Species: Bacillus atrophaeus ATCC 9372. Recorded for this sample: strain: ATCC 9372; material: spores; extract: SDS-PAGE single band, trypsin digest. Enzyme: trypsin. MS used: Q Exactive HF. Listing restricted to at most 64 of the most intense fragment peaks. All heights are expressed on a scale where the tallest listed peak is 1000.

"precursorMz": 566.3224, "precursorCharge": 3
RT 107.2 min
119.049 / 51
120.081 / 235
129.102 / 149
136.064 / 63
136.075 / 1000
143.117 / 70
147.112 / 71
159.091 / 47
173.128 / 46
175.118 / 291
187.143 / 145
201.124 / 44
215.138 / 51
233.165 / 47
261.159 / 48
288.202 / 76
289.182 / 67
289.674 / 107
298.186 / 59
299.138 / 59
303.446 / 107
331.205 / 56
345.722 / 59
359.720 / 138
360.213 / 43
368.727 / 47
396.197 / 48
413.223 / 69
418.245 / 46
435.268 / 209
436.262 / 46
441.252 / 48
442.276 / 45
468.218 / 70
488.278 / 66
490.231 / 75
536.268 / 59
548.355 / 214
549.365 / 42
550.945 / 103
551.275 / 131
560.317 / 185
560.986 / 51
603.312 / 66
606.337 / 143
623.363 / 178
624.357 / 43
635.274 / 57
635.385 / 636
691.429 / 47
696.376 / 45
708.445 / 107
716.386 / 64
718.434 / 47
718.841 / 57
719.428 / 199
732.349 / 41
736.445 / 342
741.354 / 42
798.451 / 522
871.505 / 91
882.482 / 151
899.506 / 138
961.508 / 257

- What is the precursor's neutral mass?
  1695.945 Da, calculated as (m/z − 1.00728) × 3.

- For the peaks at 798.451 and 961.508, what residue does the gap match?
  The spacing comes out at 163.057. That corresponds to tyrosine (Y), residue mass 163.063.

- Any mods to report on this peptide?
  Nope.

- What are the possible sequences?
  1) QQRPILYYSLFLR (very strong)

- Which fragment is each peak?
  175.118 (y1 +R), 288.202 (y2 +L), 435.268 (y3 +F), 548.355 (y4 +L), 635.385 (y5 +S), 798.451 (y6 +Y), 961.508 (y7 +Y), 413.223 (b3 +QQR), 623.363 (b5 +PI), 736.445 (b6 +L), 368.727 (b6++), 899.506 (b7 +Y), 418.245 (y3-NH3), 396.197 (b3-NH3), 606.337 (b5-NH3), 718.434 (b6-H2O), 719.428 (b6-NH3), 359.720 (b6-H2O++), 360.213 (b6-NH3++), 882.482 (b7-NH3), 441.252 (b7-H2O++), 696.376 (b11-H2O++), 708.445 (a6), 560.317 (precursor-H2O+++), 173.128 (int. SL-CO), 201.124 (int. SL), 233.165 (int. LF-CO), 261.159 (int. LF), 120.081 (imm(F)), 136.075 (imm(Y))

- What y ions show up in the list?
  y1, y2, y3, y4, y5, y6 and y7.